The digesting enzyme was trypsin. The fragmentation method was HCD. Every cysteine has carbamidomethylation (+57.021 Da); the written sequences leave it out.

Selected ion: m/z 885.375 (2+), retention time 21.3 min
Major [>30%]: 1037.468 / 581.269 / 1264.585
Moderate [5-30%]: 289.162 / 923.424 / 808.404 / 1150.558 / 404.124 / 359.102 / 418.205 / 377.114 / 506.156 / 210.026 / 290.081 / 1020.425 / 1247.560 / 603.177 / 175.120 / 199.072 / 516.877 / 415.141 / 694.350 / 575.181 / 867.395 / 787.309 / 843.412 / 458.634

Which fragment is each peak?
175.12,y1
199.07,b2-H2O
289.16,y2
290.08,internal CE
359.10,b3-H2O
377.11,b3
404.12,internal CEN
418.21,y3
506.16,b4
581.27,y4
603.18,b5-NH3
694.35,y5
808.40,y6
923.42,y7
1020.43,y8-NH3
1037.47,y8
1150.56,y9
1247.56,y10-NH3
1264.59,y10

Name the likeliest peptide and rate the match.
1) DTCENINDNIYENR, 0.99

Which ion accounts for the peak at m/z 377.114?
m/z 377.114: b3, the first 3 residues (DTC), charge 1+.

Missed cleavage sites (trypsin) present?
None were missed.

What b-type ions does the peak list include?
b3 and b4.